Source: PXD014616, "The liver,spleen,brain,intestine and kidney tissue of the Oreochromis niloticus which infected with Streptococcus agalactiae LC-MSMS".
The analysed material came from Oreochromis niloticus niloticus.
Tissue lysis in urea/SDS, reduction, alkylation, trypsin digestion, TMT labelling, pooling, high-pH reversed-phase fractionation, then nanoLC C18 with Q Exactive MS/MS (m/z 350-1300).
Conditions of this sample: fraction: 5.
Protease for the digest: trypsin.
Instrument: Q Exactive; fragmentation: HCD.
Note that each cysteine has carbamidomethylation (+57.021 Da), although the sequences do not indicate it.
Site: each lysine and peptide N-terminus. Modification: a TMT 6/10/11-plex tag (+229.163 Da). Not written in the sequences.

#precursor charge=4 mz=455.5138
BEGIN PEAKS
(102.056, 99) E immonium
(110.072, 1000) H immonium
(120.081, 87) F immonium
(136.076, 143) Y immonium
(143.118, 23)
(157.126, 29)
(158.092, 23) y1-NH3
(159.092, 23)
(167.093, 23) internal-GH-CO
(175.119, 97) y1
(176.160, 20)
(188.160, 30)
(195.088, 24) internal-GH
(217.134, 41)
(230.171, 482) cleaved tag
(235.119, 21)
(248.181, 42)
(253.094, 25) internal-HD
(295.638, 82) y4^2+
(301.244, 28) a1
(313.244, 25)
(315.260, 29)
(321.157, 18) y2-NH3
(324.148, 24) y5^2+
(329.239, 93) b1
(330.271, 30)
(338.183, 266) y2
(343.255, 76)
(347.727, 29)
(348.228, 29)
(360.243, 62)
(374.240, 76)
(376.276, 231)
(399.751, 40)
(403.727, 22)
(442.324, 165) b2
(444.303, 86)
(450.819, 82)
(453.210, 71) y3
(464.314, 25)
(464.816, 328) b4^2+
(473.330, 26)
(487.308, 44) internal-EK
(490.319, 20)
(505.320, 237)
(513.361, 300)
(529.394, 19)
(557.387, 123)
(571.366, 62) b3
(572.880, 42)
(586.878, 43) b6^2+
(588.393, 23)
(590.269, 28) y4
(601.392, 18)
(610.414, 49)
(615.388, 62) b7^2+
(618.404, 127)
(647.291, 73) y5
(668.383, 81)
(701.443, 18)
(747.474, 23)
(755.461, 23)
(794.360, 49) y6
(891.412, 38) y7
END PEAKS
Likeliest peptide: VLEKPFGHDYR, 0.99
Modified residues: only the fixed ones
Error: +3.7 ppm
Explained intensity: 61%
Source protein: Hexose-6-phosphate dehydrogenase/glucose 1-dehydrogenase (H6PD, I3J895)
Peptide ends: one end was not made by the enzyme
Stretches of unproven order: none